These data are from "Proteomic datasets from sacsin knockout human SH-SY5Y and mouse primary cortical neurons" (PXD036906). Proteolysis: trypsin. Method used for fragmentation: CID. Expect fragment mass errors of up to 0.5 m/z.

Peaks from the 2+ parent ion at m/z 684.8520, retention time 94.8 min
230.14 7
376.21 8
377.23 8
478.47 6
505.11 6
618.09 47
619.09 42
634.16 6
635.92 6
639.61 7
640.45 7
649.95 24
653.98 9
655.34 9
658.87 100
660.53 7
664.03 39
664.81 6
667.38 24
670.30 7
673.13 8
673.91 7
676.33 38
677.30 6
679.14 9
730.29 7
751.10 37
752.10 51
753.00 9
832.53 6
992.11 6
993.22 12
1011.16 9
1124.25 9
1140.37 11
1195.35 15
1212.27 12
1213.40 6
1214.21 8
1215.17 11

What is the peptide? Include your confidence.
(+229.16)-FC(+57.02)VDC(+57.02)VLAR (prob. 98%)

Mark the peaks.
618.09 y5, 635.92 b3, 751.10 b4

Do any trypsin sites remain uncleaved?
No.

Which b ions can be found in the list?
b3 and b4.

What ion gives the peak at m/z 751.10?
Peak m/z 751.10 -> b4: the first 4 residues (FCVD), charge 1+.

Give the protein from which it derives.
Semaphorin-4C (Sema4c, Q64151), residues 505 to 513.